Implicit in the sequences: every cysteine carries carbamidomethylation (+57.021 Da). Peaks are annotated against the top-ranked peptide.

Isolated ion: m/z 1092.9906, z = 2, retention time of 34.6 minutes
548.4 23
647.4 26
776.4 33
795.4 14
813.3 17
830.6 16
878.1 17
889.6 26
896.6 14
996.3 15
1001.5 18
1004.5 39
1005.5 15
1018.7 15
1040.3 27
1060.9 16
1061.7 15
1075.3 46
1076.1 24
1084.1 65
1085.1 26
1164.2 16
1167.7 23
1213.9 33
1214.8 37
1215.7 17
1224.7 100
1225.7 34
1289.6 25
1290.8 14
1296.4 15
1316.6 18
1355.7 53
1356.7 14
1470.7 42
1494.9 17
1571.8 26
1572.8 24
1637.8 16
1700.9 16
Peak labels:
mz,ion
548.4,y4
647.4,y5
776.4,y6
889.6,y7
1004.5,y8
1167.7,y9
1224.7,y10
1355.7,y11
1470.7,y12
1571.8,y13
1700.9,y14
1296.4,b11
1637.8,b14
813.3,b7-NH3
1001.5,b9-NH3
1084.1,precursor-H2O++
1005.5,y8 isotope
1225.7,y10 isotope
1356.7,y11 isotope
1572.8,y13 isotope
Peptide call: QNLEETDMGYDLEVEMIR (0.99)
Elemental formula: C91H145N23O35S2 | Monoisotopic mass: 2183.9715 Da | Precursor mass error: -2.2 ppm | Bond coverage: 11 of 17 | From protein: Phosphoenolpyruvate hydrolase family protein (B2M23_05605, A0AAC9QSX3) | Species: Eubacterium limosum | Observed mass: 2183.967 Da | Order not fixed by the main ion series: Q1-E4, E15-R18

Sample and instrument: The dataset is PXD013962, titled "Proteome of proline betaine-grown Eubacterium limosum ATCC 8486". Species: Eubacterium limosum. Sample conditions: strain: ATCC 8486; material: cells; medium: defined medium with 50 mM proline betaine; treatment: growth substrate proline betaine. Protein cleavage by trypsin. For these measurements the instrument was Orbitrap Fusion. Low-resolution MS/MS; allow 0.5 m/z on fragment masses.